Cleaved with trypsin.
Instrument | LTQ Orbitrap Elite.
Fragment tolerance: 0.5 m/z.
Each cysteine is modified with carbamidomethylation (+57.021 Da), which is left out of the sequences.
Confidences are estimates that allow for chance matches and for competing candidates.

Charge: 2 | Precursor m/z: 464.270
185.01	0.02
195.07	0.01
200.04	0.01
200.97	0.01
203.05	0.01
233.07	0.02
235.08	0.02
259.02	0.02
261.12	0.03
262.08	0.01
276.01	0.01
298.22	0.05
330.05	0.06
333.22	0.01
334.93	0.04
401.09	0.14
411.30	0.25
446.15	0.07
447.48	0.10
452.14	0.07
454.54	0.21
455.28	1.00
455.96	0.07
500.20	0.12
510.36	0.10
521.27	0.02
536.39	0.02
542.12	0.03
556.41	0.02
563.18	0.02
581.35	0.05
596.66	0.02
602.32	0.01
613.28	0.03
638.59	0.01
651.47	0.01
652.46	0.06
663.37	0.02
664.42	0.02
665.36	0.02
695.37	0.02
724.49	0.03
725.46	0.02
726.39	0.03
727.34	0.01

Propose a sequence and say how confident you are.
{"QM[Oxidation]AAVLLR[Label:13C(6)15N(4)]": "near certain, 99%"}

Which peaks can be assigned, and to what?
298.22,y2
411.30,y3
510.36,y4
581.35,y5
652.46,y6
330.05,b3-NH3
401.09,b4-NH3
500.20,b5-NH3
613.28,b6-NH3
726.39,b7-NH3
455.28,precursor-H2O^2
727.34,b7-NH3 isotope

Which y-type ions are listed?
y2, y3, y4, y5 and y6.

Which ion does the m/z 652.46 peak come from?
The m/z 652.46 peak is y6, meaning the last 6 residues (AAVLLR), charge 1+.

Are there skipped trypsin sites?
Zero missed sites.